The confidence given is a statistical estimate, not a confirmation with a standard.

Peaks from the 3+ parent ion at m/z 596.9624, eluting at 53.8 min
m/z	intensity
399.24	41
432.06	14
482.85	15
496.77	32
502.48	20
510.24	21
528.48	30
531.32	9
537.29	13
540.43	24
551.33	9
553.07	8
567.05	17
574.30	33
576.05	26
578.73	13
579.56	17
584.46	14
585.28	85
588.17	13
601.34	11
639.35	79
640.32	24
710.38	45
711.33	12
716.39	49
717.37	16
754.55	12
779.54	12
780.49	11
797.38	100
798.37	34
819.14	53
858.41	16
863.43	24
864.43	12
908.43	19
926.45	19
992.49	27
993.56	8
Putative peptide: K[Label:13C(6)]FGYVDFESAEDLEK[Label:13C(6)], 99%
Calculated monoisotopic mass: 1787.8657 Da
Mass error: -0.2 ppm
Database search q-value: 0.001
Protein match: Nucleolin (NCL, P19338)
Protein's organism: Homo sapiens
Precursor neutral mass: 1787.865 Da
Order not fixed by the main ion series: K1-V5, D12-E14
Fragment assignments:
399.24 y7(2+)
496.77 b8(2+)
510.24 y4
531.32 b9-H2O(2+)
537.29 y9(2+)
540.43 b9(2+)
576.05 b10(2+)
601.34 b5
639.35 y5
710.38 y6
711.33 y6 isotope
716.39 b6
717.37 b6 isotope
754.55 y13(2+) or b13(2+)
797.38 y7
798.37 y7 isotope
819.14 b14(2+)
863.43 b7
864.43 b7 isotope
908.43 y8-H2O
926.45 y8
992.49 b8
993.56 b8 isotope

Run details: Derived from Homo sapiens. Experimental condition: strain: SiHa; material: cell lysate streptavidin pull-down eluate; time: 24 h after transfection; extract: streptavidin affinity purification; silac mix: SBP-IFITM1 pull-down vs SBP-empty vector pull-down. Protease for the digest: trypsin. Instrument: LTQ Orbitrap Elite, CID. MS2 resolution: low (0.5 m/z tolerance).